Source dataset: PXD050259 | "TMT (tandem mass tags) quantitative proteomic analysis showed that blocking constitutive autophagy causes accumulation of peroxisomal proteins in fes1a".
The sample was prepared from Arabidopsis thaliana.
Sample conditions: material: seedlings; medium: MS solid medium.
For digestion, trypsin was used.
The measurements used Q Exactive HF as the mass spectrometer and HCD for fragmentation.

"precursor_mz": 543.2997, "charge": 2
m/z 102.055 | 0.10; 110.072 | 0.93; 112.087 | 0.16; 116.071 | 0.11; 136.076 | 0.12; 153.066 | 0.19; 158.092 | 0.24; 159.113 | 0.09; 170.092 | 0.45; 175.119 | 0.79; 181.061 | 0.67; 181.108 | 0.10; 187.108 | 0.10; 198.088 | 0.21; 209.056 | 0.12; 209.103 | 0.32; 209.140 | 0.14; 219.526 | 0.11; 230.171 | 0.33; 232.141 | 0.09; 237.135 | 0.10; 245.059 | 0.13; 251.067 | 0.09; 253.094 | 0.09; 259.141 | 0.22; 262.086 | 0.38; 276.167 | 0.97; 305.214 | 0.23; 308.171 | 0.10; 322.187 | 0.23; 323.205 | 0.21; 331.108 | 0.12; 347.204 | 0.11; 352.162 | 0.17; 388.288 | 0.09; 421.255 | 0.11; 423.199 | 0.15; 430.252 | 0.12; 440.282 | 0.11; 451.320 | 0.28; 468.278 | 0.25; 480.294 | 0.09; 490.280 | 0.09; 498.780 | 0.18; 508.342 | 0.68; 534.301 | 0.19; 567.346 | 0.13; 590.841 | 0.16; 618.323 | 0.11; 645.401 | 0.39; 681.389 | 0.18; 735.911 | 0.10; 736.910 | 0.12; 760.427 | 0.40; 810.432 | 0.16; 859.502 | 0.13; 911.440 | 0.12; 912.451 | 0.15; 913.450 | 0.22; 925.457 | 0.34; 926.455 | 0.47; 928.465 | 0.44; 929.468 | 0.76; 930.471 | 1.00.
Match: [+304.2071]-YVGGETR (very likely)
PTMs: a TMTpro tag on the N-terminus | Molecular formula: C41[13C]7H77N11[15N]2O15 | Calculated mass: 1084.5838 Da | Error: +1.0 ppm | Bond coverage: 5 of 6 | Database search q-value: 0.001
Fragment ions: imm(E) at 102.055, imm(R-NH3) at 112.087, imm(Y) at 136.076, y1-NH3 at 158.092, y1 at 175.119, y2-NH3 at 259.141, y2 at 276.167, whole tag at 305.214, a1 at 440.282, b1 at 468.278, b2 at 567.346, y6 at 618.323, b4 at 681.389, b5 at 810.432